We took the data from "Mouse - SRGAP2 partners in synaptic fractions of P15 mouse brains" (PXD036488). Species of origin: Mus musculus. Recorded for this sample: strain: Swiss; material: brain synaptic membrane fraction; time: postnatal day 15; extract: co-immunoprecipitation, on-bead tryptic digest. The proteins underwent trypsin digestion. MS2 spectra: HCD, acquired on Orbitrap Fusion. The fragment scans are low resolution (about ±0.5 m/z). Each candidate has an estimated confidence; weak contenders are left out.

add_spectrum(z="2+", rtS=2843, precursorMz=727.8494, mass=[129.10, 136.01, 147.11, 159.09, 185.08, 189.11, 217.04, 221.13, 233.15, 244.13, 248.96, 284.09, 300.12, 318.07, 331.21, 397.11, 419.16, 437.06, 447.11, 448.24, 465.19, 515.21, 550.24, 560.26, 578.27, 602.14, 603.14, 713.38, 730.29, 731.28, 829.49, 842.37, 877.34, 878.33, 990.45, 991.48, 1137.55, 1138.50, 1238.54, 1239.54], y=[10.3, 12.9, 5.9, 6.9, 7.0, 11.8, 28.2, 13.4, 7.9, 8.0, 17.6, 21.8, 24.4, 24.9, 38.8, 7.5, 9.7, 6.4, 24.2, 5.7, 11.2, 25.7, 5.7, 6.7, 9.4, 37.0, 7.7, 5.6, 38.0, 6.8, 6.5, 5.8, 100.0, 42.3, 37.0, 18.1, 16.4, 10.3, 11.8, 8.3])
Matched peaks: 515.21 y4, 602.14 y5 +S, 730.29 y6 +Q, 877.34 y7 +F, 990.45 y8 +I, 1137.55 y9 +F, 1238.54 y10 +T, 217.04 b2 +SE, 318.07 b3 +T, 465.19 b4 +F, 578.27 b5 +I, 244.13 y2-H2O, 713.38 y6-NH3, 300.12 b3-H2O, 447.11 b4-H2O, 560.26 b5-H2O, 189.11 a2, 437.06 a4, 550.24 a5, 448.24 b4-H2O iso1, 603.14 y5 iso1, 731.28 y6 iso1, 878.33 y7 iso1, 991.48 y8 iso1, 1138.50 y9 iso1, 1239.54 y10 iso1
Suggested sequence: SETFIFQSPRQD
P(correct): 0.99
Molecular formula: C64H95N17O22; Calculated mass: 1453.6838 Da; Precursor mass error: +0.3 ppm; Matched intensity: 76%; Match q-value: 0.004; From protein: AP complex subunit sigma (Ap3s1, A0A286YDU3); Protein positions: 150-161; Protein's organism: Mus musculus; Order not fixed by the main ion series: S1-E2, P9-D12